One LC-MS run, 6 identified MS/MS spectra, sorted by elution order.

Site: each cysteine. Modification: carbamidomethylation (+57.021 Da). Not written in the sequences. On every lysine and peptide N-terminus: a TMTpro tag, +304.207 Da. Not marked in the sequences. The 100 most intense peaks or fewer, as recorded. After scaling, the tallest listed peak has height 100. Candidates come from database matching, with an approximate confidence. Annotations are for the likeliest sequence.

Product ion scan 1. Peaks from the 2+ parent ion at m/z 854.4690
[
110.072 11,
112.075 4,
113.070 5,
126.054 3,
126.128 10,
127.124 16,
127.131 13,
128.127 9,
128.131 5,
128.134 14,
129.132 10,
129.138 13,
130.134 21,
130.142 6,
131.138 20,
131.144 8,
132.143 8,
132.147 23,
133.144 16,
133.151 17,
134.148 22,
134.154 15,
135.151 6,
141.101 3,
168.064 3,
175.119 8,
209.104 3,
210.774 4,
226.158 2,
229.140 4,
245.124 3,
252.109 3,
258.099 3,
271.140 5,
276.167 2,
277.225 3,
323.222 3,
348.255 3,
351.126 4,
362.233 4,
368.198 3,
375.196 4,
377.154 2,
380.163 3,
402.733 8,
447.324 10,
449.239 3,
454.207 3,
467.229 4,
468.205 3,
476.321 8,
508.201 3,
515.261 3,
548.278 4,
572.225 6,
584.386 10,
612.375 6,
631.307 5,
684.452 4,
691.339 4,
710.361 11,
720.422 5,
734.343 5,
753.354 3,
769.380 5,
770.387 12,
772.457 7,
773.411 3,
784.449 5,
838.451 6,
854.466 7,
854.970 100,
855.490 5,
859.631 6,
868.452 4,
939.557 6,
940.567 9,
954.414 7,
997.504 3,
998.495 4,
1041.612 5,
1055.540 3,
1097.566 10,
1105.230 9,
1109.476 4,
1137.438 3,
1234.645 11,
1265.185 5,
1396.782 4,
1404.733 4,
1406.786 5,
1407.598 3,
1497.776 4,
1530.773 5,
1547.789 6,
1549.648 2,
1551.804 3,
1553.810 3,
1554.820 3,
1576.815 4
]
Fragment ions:
  175.12 y1
  375.20 y3
  769.38 y7
  868.45 y8
  997.50 y9
  362.23 b1
  612.38 b3
  939.56 b6
  447.32 a2
  584.39 a3
  854.47 prec²⁺
  110.07 immonium H
  126.13 reporter ion
  127.12 reporter ion
  127.13 reporter ion
  128.13 reporter ion
  128.13 reporter ion
  128.13 reporter ion
  129.13 reporter ion
  129.14 reporter ion
  130.13 reporter ion
  130.14 reporter ion
  131.14 reporter ion
  131.14 reporter ion
  132.14 reporter ion
  132.15 reporter ion
  133.14 reporter ion
  133.15 reporter ion
  134.15 reporter ion
  134.15 reporter ion
  135.15 reporter ion
Candidates: {"GIHVEVPPAEAER": "confident, 99%"}

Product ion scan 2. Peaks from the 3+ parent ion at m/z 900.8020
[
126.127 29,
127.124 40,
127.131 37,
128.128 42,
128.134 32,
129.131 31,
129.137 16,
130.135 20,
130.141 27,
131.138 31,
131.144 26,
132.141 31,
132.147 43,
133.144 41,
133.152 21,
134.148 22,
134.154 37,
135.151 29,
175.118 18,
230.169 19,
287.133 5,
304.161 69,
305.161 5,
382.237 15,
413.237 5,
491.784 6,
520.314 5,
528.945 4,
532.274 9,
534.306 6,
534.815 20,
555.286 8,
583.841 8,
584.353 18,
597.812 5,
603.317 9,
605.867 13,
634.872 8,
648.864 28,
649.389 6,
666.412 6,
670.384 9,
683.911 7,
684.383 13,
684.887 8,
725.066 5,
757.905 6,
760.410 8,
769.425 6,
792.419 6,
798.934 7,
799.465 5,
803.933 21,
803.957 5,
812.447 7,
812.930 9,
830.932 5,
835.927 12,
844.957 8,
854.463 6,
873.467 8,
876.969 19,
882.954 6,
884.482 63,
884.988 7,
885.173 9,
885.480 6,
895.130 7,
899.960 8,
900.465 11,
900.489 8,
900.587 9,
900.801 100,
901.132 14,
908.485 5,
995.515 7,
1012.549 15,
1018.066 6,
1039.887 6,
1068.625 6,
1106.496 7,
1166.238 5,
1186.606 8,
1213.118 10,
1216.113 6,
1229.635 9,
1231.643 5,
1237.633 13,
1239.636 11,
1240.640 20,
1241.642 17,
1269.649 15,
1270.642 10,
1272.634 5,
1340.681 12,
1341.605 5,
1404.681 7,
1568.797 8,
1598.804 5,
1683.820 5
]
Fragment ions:
  175.12 y1
  304.16 y2
  532.27 y4
  603.32 y5
  884.48 y8
  1012.55 y9
  1186.61 y11
  1404.68 y13
  1068.63 b4
  534.82 b4²⁺
  584.35 b5²⁺
  648.86 b6²⁺
  684.38 b7²⁺
  757.91 b8²⁺
  287.13 y2-NH3
  769.43 y7-H2O
  995.52 y9-NH3
  1269.65 y12-CH4SO
  1340.68 y13-CH4SO
  1568.80 y15-CH4SO
  1683.82 y16-CH4SO
  792.42 b9-H2O²⁺
  835.93 b10-H2O²⁺
  895.13 prec-NH3³⁺
  900.80 prec³⁺
  413.24 int. LALD
  126.13 reporter ion
  127.12 reporter ion
  127.13 reporter ion
  128.13 reporter ion
  128.13 reporter ion
  129.13 reporter ion
  129.14 reporter ion
  130.14 reporter ion
  130.14 reporter ion
  131.14 reporter ion
  131.14 reporter ion
  132.14 reporter ion
  132.15 reporter ion
  133.14 reporter ion
  133.15 reporter ion
  134.15 reporter ion
  134.15 reporter ion
  135.15 reporter ion
  305.16 y2 13C
  684.89 b7²⁺ 13C
  885.48 y8 13C
  901.13 prec³⁺ 13C
  1270.64 y12-CH4SO 13C
Candidates: {"KTDDVEAM(+15.99)SSQPALALDER": "confident, 99%"}

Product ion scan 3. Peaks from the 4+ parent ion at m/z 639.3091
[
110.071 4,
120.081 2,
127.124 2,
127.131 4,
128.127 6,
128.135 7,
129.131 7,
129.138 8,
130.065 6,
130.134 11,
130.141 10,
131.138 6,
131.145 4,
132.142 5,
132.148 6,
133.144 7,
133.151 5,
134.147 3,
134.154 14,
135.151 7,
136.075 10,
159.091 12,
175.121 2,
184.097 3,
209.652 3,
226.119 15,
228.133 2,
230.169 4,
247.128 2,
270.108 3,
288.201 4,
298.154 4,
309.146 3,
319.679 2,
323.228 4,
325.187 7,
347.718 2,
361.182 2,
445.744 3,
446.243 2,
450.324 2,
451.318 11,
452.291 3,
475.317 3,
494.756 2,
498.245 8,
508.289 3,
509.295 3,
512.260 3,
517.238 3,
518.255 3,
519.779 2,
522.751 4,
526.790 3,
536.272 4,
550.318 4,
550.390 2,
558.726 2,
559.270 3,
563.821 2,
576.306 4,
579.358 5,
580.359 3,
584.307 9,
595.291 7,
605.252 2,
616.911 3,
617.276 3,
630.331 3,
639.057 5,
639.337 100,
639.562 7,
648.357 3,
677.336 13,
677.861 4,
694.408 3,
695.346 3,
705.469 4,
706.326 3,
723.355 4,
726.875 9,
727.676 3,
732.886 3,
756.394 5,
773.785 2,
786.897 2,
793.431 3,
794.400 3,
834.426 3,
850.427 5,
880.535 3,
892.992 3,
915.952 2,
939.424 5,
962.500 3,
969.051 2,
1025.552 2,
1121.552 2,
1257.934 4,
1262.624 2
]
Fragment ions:
  175.12 y1
  361.18 y3
  498.25 y4
  595.29 y5
  298.15 y5²⁺
  723.36 y6
  939.42 y8
  519.78 b6²⁺
  584.31 b7²⁺
  677.34 b8²⁺
  726.88 b9²⁺
  706.33 y6-NH3
  850.43 b11-NH3²⁺
  110.07 immonium H
  120.08 immonium F
  136.08 immonium Y
  159.09 immonium W
  127.12 reporter ion
  127.13 reporter ion
  128.13 reporter ion
  128.14 reporter ion
  129.13 reporter ion
  129.14 reporter ion
  130.13 reporter ion
  130.14 reporter ion
  131.14 reporter ion
  131.15 reporter ion
  132.14 reporter ion
  132.15 reporter ion
  133.14 reporter ion
  133.15 reporter ion
  134.15 reporter ion
  134.15 reporter ion
  135.15 reporter ion
Candidates: {"VSREDFEWVYTDQPHADR": "confident, 99%"}

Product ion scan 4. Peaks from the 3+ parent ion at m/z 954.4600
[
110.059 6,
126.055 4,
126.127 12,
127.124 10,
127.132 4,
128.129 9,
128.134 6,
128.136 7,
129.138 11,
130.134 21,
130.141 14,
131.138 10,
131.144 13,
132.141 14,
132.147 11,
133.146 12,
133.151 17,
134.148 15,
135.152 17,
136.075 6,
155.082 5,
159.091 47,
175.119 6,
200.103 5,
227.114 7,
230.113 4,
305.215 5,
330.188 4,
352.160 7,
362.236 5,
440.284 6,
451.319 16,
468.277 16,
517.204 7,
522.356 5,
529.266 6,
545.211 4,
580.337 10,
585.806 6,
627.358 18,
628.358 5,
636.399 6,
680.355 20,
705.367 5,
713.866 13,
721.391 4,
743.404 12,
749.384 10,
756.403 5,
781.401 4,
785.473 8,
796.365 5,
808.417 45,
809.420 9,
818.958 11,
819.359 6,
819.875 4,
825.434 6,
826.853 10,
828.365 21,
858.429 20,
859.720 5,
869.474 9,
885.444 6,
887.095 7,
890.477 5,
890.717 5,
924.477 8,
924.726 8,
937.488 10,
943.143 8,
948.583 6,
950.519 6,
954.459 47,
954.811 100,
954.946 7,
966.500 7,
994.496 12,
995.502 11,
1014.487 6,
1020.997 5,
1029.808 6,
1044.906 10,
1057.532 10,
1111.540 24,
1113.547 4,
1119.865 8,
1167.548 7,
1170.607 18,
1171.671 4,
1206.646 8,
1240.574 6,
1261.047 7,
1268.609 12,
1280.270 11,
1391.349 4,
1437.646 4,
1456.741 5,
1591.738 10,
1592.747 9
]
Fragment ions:
  175.12 y1
  627.36 y7
  756.40 y8
  885.44 y9
  1014.49 y10
  1111.54 y11
  1240.57 y12
  828.37 y17²⁺
  468.28 b1
  680.36 b3
  808.42 b4
  994.50 b5
  1206.65 b7
  1591.74 y17-CH4SO
  819.36 y17-H2O²⁺
  1456.74 b11-H2O
  440.28 a1
  966.50 a5
  954.46 prec³⁺
  200.10 int. GAA
  136.08 immonium Y
  159.09 immonium W
  305.22 whole tag
  126.13 reporter ion
  127.12 reporter ion
  127.13 reporter ion
  128.13 reporter ion
  128.13 reporter ion
  128.14 reporter ion
  129.14 reporter ion
  130.13 reporter ion
  130.14 reporter ion
  131.14 reporter ion
  131.14 reporter ion
  132.14 reporter ion
  132.15 reporter ion
  133.15 reporter ion
  133.15 reporter ion
  134.15 reporter ion
  135.15 reporter ion
  628.36 y7 13C
  809.42 b4 13C
  995.50 b5 13C
  1592.75 y17-CH4SO 13C
Candidates: {"YPDQWIVPGGGM(+15.99)EPEEEPGGAAVR": "confident, 98%"}

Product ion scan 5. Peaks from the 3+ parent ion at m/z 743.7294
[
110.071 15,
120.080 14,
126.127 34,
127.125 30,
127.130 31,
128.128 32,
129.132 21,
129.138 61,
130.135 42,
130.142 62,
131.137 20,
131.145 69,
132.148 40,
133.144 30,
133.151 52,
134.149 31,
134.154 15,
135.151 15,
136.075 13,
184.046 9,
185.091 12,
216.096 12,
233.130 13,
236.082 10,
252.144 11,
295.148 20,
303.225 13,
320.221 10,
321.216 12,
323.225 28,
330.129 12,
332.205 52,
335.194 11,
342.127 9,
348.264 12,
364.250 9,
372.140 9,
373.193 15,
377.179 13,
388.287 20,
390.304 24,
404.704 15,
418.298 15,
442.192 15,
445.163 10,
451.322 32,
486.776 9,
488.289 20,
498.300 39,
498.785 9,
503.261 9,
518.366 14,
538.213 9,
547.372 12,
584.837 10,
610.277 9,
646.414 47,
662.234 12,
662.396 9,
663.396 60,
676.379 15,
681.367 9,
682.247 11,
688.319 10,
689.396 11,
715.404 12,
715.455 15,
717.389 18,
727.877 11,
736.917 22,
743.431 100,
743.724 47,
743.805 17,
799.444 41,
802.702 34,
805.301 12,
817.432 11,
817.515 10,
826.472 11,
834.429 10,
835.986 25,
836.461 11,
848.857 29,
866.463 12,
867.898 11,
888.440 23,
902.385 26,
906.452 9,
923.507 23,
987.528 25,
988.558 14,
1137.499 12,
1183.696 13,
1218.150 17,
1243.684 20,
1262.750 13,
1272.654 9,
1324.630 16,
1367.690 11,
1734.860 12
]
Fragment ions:
  451.32 y1
  663.40 y3
  332.21 y3²⁺
  826.47 y4
  906.45 y13²⁺
  418.30 b1
  646.41 b3
  987.53 b6
  390.30 a1
  330.13 int. DVD
  136.08 immonium Y
  126.13 reporter ion
  127.13 reporter ion
  127.13 reporter ion
  128.13 reporter ion
  129.13 reporter ion
  129.14 reporter ion
  130.14 reporter ion
  130.14 reporter ion
  131.14 reporter ion
  131.15 reporter ion
  132.15 reporter ion
  133.14 reporter ion
  133.15 reporter ion
  134.15 reporter ion
  134.15 reporter ion
  135.15 reporter ion
Candidates: {"LLDPEDVDTTYPDK": "confident, 99%"}

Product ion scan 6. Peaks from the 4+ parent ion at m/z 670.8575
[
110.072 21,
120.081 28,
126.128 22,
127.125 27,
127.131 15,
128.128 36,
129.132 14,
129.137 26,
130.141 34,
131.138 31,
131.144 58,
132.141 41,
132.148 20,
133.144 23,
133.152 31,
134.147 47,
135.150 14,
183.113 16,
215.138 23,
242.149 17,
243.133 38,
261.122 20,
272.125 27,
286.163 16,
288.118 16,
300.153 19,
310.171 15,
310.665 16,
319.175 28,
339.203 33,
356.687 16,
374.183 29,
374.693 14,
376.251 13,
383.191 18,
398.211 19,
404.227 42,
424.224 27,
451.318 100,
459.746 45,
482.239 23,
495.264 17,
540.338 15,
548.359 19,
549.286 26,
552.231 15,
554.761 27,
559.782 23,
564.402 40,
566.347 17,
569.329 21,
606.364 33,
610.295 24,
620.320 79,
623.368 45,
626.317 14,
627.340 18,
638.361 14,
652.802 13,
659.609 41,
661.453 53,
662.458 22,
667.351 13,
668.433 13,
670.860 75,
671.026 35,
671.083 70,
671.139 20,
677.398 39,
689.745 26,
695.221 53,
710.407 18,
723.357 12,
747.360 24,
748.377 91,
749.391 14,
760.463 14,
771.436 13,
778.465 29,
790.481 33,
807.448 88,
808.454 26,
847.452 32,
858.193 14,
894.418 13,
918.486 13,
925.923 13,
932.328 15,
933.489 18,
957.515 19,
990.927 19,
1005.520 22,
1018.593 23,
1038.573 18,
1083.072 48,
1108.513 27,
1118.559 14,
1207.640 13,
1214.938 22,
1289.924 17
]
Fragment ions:
  451.32 y1
  566.35 y2
  623.37 y3
  710.41 y4
  807.45 y5
  404.23 y5²⁺
  1207.64 y9
  549.29 b2
  620.32 b3
  748.38 b4
  847.45 b5
  918.49 b6
  1118.56 b8
  1005.52 y7-H2O
  670.86 prec⁴⁺
  242.15 int. VAA
  272.13 int. AAE
  288.12 int. ADT
  300.15 int. IAD
  126.13 reporter ion
  127.13 reporter ion
  127.13 reporter ion
  128.13 reporter ion
  129.13 reporter ion
  129.14 reporter ion
  130.14 reporter ion
  131.14 reporter ion
  131.14 reporter ion
  132.14 reporter ion
  132.15 reporter ion
  133.14 reporter ion
  133.15 reporter ion
  134.15 reporter ion
  135.15 reporter ion
  808.45 y5 13C
Candidates: {"EDAQVAAEILEIADTPSGDK": "confident, 99%"}
Likely co-fragmented peptide: AMVALIDVFHQYSGR (3+, m/z 671.03): b3 606.36, y5 610.30, b4 677.40, b5 790.48, y7 894.42, b7 1018.59, y9 1108.51

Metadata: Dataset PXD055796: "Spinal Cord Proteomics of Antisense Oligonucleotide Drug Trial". Material from Homo sapiens was analysed. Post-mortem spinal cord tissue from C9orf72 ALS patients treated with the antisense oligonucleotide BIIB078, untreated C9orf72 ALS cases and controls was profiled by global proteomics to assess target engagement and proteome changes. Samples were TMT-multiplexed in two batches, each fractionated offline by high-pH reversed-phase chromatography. Conditions of this sample: run type: fraction series; material: spinal cord tissue; extract: high-pH reversed-phase peptide fraction; fraction: 56. The digesting enzyme was trypsin. For these measurements the instrument was Orbitrap Astral and fragmentation was done by HCD.